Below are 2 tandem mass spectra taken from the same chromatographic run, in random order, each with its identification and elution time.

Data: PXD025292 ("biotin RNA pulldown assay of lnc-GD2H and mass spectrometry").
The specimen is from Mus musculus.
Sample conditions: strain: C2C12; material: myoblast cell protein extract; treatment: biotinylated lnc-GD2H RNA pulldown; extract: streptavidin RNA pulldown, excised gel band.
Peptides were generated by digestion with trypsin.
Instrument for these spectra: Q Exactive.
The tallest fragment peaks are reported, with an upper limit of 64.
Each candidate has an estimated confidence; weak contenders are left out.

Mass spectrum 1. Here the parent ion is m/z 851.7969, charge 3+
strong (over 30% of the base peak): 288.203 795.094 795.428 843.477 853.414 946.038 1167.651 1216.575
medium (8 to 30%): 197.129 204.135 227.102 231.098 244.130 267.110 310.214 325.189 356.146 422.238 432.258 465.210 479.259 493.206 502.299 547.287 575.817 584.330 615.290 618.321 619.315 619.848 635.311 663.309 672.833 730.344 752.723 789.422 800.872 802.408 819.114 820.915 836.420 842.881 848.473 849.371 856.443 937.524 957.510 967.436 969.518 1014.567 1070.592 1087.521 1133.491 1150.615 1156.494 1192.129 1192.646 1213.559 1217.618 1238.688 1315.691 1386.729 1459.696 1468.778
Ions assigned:
mz,ion
310.214,int(PVL)
325.189,int(PLN)
356.146,int(PEE)
422.238,y7²⁺
432.258,y3
479.259,y8²⁺
493.206,int(PEEH)
547.287,y4
575.817,y10-NH3²⁺
584.330,y10²⁺
618.321,y5
619.848,y11²⁺
635.311,a6
663.309,b6
795.094,y21³⁺
795.428,y21³⁺ 13C
843.477,y7
937.524,y17-NH3²⁺
946.038,y17²⁺
957.510,y8
1014.567,y18²⁺
1070.592,y9
1150.615,y10-NH3
1167.651,y10
1192.129,y21²⁺
1238.688,y11
1315.691,b12
1386.729,b13
1468.778,y13
Potential peptides:
* VAPEEHPVLLTEAPLNPKAN(deam)REK - confident, 98%
Elution time: 36.8 minutes

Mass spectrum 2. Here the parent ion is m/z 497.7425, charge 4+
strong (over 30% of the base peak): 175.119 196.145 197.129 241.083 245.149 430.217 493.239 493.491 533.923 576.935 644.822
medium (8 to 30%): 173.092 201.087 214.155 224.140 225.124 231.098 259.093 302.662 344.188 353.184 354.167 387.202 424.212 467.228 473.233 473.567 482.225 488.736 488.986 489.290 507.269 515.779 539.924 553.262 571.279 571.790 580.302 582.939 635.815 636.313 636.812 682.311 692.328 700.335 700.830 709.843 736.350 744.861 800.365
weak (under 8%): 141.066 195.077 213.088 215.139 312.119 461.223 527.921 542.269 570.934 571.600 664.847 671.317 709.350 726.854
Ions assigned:
mz,ion
173.092,int(EA-CO)
175.119,y1
201.087,int(EA)
214.155,a2
224.140,b2-H2O
225.124,b2-NH3
231.098,int(EE-CO)
241.083,int(EE-H2O)
245.149,y4²⁺
259.093,int(EE)
302.662,y5²⁺
344.188,y9³⁺
353.184,b3-H2O
354.167,b3-NH3
387.202,y10³⁺
430.217,y11³⁺
473.233,y12³⁺
473.567,y12³⁺ 13C
482.225,b4-H2O
489.290,y4
493.239,p-H2O⁴⁺
493.491,p-NH3⁴⁺
507.269,y9-NH3²⁺
515.779,y9²⁺
539.924,y14³⁺
553.262,b5-H2O
571.279,b5
571.790,y10-NH3²⁺
580.302,y10²⁺
582.939,y15³⁺
635.815,y11-H2O²⁺
636.313,y11-NH3²⁺
636.812,y11-NH3²⁺ 13C
644.822,y11²⁺
682.311,b6-H2O
700.335,y12-H2O²⁺
700.830,y12-NH3²⁺
709.350,y12²⁺
736.350,y13-NH3²⁺
744.861,y13²⁺
Potential peptides:
* QLEEAEEEAQRAN(deam)ASRR - confident, 98%
Elution time: 25.8 minutes